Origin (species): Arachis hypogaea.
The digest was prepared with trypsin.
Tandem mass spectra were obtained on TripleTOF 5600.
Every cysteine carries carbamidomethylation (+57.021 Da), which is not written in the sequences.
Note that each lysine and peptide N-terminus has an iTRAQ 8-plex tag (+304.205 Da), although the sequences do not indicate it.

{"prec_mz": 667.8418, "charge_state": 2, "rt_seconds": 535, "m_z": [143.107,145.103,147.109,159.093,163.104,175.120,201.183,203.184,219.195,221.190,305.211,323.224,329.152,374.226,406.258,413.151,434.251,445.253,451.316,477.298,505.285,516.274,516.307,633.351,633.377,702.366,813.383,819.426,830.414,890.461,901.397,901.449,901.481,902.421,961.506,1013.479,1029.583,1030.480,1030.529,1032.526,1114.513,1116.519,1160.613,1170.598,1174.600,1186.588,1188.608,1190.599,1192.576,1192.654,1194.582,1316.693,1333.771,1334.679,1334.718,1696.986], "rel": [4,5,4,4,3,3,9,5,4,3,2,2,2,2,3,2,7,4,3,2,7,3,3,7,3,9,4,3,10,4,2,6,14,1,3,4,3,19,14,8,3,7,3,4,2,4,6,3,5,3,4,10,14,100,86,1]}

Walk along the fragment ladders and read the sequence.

From precursor m/z 667.8418 and charge 2+, the neutral mass comes to 1333.669 Da.

y ions in order from the C-terminus, measured from water plus a proton (19.018):
y1 175.120: +156.102 = R
y ion 445.253: +270.133 = a gap, perhaps N + R
y ion 702.366: +257.113 = a gap, perhaps A + W, or E + Q
y ion 830.414: +128.048 = Q
y ion 901.449: +71.035 = A
Last y ion to MH+: 433.23 = E with the terminal +304.21

We read the b series from the N-terminus, starting from a proton (1.007):
b1 434.251: +433.244 = E with the terminal +304.21
b2 505.285: +71.034 = A
b3 633.351: +128.066 = Q
b4 819.426: +186.075 = W
b5 890.461: +71.035 = A
b6 961.506: +71.045 = A
b7 1032.526: +71.020 = A
What is left from the last b ion to MH+ less water: 284.14 = a gap, perhaps F + H, or Q + R

Joining the ladders at b 1032.526 and y 175.120: 128.04 = Q

With a calculated mass of 1333.705 Da, EAQWAAAQR is the matched peptide.

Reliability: secure
What each peak is: imm. W at 159.093; y1 at 175.120; tag ion at 305.211; a1 at 406.258; b1 at 434.251; y4 at 445.253; a2 at 477.298; b2 at 505.285; b3 at 633.351; y6 at 702.366; b4 at 819.426; y7 at 830.414; b5 at 890.461; y8 at 901.449; b6 at 961.506; b7 at 1032.526; b8 at 1160.613